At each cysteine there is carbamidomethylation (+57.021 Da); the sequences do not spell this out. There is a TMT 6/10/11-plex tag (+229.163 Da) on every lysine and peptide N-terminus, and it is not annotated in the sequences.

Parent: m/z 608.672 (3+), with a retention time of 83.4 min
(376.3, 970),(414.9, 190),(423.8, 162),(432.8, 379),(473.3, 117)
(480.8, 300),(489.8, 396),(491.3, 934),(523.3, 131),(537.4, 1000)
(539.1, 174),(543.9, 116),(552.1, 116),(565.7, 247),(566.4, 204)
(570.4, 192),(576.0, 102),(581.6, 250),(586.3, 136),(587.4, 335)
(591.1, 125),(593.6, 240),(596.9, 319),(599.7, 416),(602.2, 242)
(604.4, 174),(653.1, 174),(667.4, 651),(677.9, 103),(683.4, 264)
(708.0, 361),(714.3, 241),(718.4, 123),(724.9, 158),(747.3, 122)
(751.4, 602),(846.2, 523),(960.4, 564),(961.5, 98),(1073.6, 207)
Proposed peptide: IMADSVNIM[Oxidation]LDK (prob. 99%)
Chemical formula: C73[13C]8H140N16[15N]2O24S2 | Intensity explained: 59% | Backbone bonds with an ion: 7 of 11 | Order not shown by the fragments: I1-S5
Labelled peaks: 537.4 = b(8)^2; 376.3 = y(1); 491.3 = y(2); 667.4 = b(10)^2; 751.4 = y(4); 960.4 = b(7); 489.8 = y(6)^2; 432.8 = y(5)^2; 480.8 = b(7)^2; 1073.6 = b(8); 414.9 = b(6)-H2O^2; 604.4 = y(3); 423.8 = b(6)^2; 724.9 = b(11)^2; 586.3 = y(3)-H2O; 747.3 = b(5); 473.3 = y(2)-H2O; 961.5 = b(7) iso1

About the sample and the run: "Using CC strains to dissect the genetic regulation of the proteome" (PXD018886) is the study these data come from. The origin of the sample is Mus musculus. Liver proteomes from male and female mice of 58 Collaborative Cross inbred strains were profiled to study genetic and sex regulation of protein abundance and map protein QTLs. Samples were multiplexed in twelve TMT11plex sets with a pooled reference channel, each fractionated before LC-MS/MS. Recorded for this sample: material: liver; strain: Collaborative Cross inbred strains (mixed); mixed: 10 Collaborative Cross mice of both sexes plus pooled reference channel. The peptides come from proteins digested with trypsin. Run on Orbitrap Fusion Lumos, fragmented with CID. Low-resolution MS/MS; allow 0.5 m/z on fragment masses.